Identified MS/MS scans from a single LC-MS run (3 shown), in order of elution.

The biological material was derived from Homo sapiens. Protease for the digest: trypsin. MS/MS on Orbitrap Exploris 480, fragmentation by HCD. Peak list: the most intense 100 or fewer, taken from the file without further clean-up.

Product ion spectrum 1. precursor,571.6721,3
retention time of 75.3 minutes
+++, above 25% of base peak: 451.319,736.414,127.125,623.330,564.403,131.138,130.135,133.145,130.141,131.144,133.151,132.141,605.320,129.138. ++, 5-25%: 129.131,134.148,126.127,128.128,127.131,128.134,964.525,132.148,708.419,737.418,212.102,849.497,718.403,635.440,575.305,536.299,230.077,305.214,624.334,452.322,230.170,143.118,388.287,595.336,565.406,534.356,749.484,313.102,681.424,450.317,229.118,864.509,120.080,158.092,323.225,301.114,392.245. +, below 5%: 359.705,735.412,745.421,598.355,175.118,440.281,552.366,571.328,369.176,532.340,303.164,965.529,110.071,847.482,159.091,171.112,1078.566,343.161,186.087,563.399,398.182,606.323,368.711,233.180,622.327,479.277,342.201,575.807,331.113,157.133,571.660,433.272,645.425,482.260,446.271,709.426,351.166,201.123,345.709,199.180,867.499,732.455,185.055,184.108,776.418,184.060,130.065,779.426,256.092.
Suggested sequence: (+304.21)-SSGSLLN(+0.98)NAIK(+304.21)
Chance of being right: 99%
Other candidates: none
Calculated monoisotopic mass: 1711.9965 Da
Labelled peaks: 451.319 y1, 736.414 b5, 127.125 reporter, 623.330 b4, 564.403 y2, 131.138 reporter, 130.135 reporter, 133.145 reporter, 130.141 reporter, 131.144 reporter, 133.151 reporter, 132.141 reporter, 605.320 b4-H2O, 129.138 reporter, 129.131 reporter, 134.148 reporter, 126.127 reporter, 128.128 reporter, 127.131 reporter, 128.134 reporter, 964.525 b7, 132.148 reporter, 708.419 a5, 737.418 b5 isotope, 849.497 b6, 718.403 b5-H2O, 635.440 y3, 536.299 b3, 230.077 int. N(+0.98)N, 305.214 intact tag, 624.334 b4 isotope, 452.322 y1 isotope, 595.336 a4, 565.406 y2 isotope, 749.484 y4, 229.118 int. LN(+0.98), 864.509 y5, 158.092 int. NA-CO, 301.114 int. N(+0.98)NA, 392.245 b1, 965.529 b7 isotope, 847.482 y5-NH3, 1078.566 b8, 343.161 int. LN(+0.98)N, 186.087 int. NA, 606.323 b4-H2O isotope, 479.277 b2, 342.201 int. LLN(+0.98), 709.426 a5 isotope, 201.123 int. SL, 732.455 y4-NH3

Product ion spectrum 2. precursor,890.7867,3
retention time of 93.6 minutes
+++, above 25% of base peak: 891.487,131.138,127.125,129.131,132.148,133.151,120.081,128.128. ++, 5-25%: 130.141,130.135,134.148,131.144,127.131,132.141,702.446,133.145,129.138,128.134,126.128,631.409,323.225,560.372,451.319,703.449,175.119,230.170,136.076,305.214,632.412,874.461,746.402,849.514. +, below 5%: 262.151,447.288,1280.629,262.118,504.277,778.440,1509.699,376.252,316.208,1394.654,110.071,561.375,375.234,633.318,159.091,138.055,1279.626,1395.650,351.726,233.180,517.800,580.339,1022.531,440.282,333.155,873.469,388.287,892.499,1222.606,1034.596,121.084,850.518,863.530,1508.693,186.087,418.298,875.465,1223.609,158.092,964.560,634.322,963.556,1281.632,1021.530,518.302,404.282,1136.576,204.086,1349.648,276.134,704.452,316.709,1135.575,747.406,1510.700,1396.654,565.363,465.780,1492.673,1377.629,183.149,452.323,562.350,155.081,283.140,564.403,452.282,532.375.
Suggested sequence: (+304.21)-AALAAFNAQNN(+0.98)GSNFQLEEISR
Chance of being right: 90%
Other candidates: none
Calculated monoisotopic mass: 2669.3370 Da
Labelled peaks: 131.138 reporter, 127.125 reporter, 129.131 reporter, 132.148 reporter, 133.151 reporter, 120.081 Imm-F, 128.128 reporter, 130.141 reporter, 130.135 reporter, 134.148 reporter, 131.144 reporter, 127.131 reporter, 132.141 reporter, 702.446 b5, 133.145 reporter, 129.138 reporter, 128.134 reporter, 126.128 reporter, 631.409 b4, 560.372 b3, 703.449 b5 isotope, 175.119 y1, 305.214 intact tag, 632.412 b4 isotope, 874.461 y7, 746.402 y6, 849.514 b6, 262.151 y2, 447.288 b2, 1280.629 y11 isotope, 262.118 int. FN, 504.277 y4, 1509.699 y13 isotope, 376.252 b1, 1394.654 y12, 561.375 b3 isotope, 375.234 y3, 633.318 y5, 1279.626 y11, 1395.650 y12 isotope, 333.155 int. AFN, 1222.606 y10, 1034.596 b8, 121.084 Imm-F isotope, 850.518 b6 isotope, 1508.693 y13, 186.087 int. NA, 875.465 y7 isotope, 1223.609 y10 isotope, 158.092 y1-NH3, 964.560 b7 isotope, 634.322 y5 isotope, 963.556 b7, 1281.632 y11 2nd isotope, 1021.530 y8, 1136.576 y9 isotope, 276.134 int. FQ, 704.452 b5 2nd isotope, 1135.575 y9, 747.406 y6 isotope, 1510.700 y13 2nd isotope, 1396.654 y12 2nd isotope, 1377.629 y12-NH3, 532.375 a3

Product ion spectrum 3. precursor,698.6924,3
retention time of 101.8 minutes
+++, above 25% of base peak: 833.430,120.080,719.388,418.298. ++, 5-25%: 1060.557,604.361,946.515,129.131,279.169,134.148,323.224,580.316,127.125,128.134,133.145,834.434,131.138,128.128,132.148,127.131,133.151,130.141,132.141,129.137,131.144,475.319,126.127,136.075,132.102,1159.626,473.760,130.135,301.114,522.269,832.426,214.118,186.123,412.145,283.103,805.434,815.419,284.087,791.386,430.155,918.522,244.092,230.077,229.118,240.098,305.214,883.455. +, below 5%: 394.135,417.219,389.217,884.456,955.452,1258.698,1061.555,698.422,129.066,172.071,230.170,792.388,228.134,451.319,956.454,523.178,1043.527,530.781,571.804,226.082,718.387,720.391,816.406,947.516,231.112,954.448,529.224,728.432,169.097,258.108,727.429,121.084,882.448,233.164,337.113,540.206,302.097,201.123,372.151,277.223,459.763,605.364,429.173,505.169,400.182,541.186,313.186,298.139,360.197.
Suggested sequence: (+304.21)-LGEDNINVVEGNEQFI
Chance of being right: 99%
Other candidates: none
Calculated monoisotopic mass: 2093.0602 Da
Labelled peaks: 833.430 b5, 120.080 Imm-F, 719.388 b4, 418.298 b1, 1060.557 b7, 604.361 b3, 946.515 b6, 129.131 reporter, 279.169 y2, 134.148 reporter, 127.125 reporter, 128.134 reporter, 133.145 reporter, 834.434 b5 isotope, 131.138 reporter, 128.128 reporter, 132.148 reporter, 127.131 reporter, 133.151 reporter, 130.141 reporter, 132.141 reporter, 129.137 reporter, 131.144 reporter, 475.319 b2, 126.127 reporter, 1159.626 b8, 130.135 reporter, 301.114 int. EGN, 214.118 int. NV, 186.123 int. NV-CO, 283.103 int. EGN-H2O, 805.434 a5, 815.419 b5-H2O, 284.087 int. GED-H2O, 430.155 int. EGNE, 918.522 a6, 244.092 int. NE, 230.077 int. DN, 229.118 int. VE, 240.098 int. EQ-H2O, 305.214 intact tag, 389.217 y3-H2O, 1258.698 b9, 1061.555 b7 isotope, 172.071 int. GN, 228.134 int. NI, 1043.527 b7-NH3, 226.082 int. NE-H2O, 720.391 b4 isotope, 816.406 b5-NH3, 947.516 b6 isotope, 258.108 int. EQ, 121.084 Imm-F isotope, 302.097 int. GED, 201.123 int. VE-CO, 372.151 int. NEQ, 605.364 b3 isotope, 429.173 int. GNEQ, 400.182 int. VEGN, 313.186 int. NVV